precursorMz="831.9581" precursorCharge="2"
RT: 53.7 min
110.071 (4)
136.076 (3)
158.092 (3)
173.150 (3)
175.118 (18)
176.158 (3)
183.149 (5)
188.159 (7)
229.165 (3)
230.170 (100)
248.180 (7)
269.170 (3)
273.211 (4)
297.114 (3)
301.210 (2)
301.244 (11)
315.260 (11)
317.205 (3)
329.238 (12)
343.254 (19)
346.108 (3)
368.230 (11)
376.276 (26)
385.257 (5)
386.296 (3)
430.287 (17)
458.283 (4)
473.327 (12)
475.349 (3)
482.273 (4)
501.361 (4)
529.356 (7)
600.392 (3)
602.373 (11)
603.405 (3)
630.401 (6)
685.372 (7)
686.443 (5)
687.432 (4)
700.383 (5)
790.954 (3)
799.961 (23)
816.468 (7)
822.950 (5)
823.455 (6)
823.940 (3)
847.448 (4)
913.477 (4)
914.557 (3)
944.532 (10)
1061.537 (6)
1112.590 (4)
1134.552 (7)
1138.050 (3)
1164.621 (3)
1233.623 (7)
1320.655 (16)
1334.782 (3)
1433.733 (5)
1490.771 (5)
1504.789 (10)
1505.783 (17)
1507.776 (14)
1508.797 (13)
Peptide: [TMT6plex]-LSVTGEQYGNPIR
Certainty: 99%
Molecular formula: C70[13C]4H120N19[15N]O23
Intensity explained: 51%
Backbone bonds with an ion: 10 of 12
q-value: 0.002
Protein's organism: Mus musculus
Measured neutral mass: 1661.902 Da
Termini: one end was not made by the enzyme
What each peak is: y1 at 175.118 | y3 at 385.257 | y7 at 847.448 | y10 at 1134.552 | y11 at 1233.623 | y12 at 1320.655 | b1 at 343.254 | b2 at 430.287 | b3 at 529.356 | b4 at 630.401 | b5 at 687.432 | b6 at 816.468 | b7 at 944.532 | b9 at 1164.621 | y1-NH3 at 158.092 | y3-NH3 at 368.230 | y4-NH3 at 482.273 | a1 at 315.260 | a3 at 501.361 | precursor-H2O++ at 822.950 | Y immonium at 136.076 | whole tag at 230.170 | precursor-H2O++ isotope at 823.455

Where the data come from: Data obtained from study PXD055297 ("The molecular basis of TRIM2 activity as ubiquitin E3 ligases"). Species listed for the study: Homo sapiens and Mus musculus. The study identifies ubiquitination substrates of the E3 ligase TRIM2 with ubiquitin-specific proximity labelling and TMT proteomics in transfected HEK293-T cells, maps TMEM106B ubiquitination sites and interactors, and profiles the full proteome of wild type versus TRIM2/TRIM3 double knockout mouse stem cell-derived neurons. Sample conditions: method: TMT isobaric labelling, high pH reversed-phase fractionation, nanoLC-MS/MS DDA; fraction: fraction 11. The proteins were cleaved with trypsin. The fragments were produced by HCD.